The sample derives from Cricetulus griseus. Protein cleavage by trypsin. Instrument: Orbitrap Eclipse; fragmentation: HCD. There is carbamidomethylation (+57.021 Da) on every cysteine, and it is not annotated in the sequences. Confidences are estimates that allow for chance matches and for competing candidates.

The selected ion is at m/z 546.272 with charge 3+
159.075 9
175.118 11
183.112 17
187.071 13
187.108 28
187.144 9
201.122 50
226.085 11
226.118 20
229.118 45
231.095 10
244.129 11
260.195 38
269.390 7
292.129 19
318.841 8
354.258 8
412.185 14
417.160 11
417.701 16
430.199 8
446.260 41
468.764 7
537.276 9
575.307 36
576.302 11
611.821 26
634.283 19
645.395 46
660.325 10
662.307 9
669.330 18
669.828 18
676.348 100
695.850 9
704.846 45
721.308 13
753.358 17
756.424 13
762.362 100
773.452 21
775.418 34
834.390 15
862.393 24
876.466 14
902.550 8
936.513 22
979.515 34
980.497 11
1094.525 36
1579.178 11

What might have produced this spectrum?
  IDADKDGFVTEGELK (almost certain, 99%)

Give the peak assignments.
260.20 y2, 446.26 y4, 575.31 y5, 676.35 y6, 775.42 y7, 979.52 y9, 1094.53 y10, 611.82 y11++, 669.33 y12++, 704.85 y13++, 762.36 y14++, 229.12 b2, 862.39 b8, 660.33 y12-H2O++, 695.85 y13-H2O++, 753.36 y14-H2O++, 201.12 a2, 159.08 DA-CO internal, 187.07 DA internal, 231.10 TE internal, 244.13 DK internal, 417.16 TEGE internal, 669.83 y12++ isotope

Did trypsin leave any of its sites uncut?
1, namely after K5.

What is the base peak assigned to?
The ion observed at m/z 762.362 is y14++. It represents the last 14 residues (DADKDGFVTEGELK), charge 2+.

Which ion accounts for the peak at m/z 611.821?
The ion y11++ gives the peak at m/z 611.821; it corresponds to the last 11 residues (KDGFVTEGELK), charge 2+.

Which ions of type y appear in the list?
y2, y4, y5, y6, y7, y9, y10, y11, y12, y13 and y14.